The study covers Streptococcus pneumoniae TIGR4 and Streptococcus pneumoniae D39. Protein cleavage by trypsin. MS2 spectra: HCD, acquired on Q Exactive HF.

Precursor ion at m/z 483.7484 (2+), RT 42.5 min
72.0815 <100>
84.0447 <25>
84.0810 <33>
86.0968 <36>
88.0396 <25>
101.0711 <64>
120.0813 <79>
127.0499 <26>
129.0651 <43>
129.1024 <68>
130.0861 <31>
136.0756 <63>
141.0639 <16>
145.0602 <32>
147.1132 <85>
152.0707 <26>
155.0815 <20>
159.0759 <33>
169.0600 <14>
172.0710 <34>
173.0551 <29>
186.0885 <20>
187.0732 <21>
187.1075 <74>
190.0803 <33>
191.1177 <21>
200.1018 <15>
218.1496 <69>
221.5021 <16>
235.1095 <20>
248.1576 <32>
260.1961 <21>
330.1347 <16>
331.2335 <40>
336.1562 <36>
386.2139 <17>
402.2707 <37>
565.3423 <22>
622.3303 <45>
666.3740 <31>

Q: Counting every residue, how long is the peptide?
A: Residue count: 9.

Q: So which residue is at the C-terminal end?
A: Lysine (K).

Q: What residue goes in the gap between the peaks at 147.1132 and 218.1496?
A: Measured gap 71.0364 versus residue mass 71.0371: a match to alanine (A).

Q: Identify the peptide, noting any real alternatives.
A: DGQTYALAK (firm)

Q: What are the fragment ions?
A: 84.0447 [immonium Q-17]; 84.0810 [immonium K-17]; 86.0968 [immonium L/I]; 88.0396 [a1]; 101.0711 [immonium Q]; 129.1024 [y1-18]; 130.0861 [y1-17]; 136.0756 [immonium Y]; 145.0602 [a2]; 147.1132 [y1]; 173.0551 [b2]; 218.1496 [y2]; 331.2335 [y3]; 336.1562 [int(TYA)]; 402.2707 [y4]; 666.3740 [y6]

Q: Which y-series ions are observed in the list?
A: y1, y2, y3, y4 and y6.

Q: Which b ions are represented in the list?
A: b2.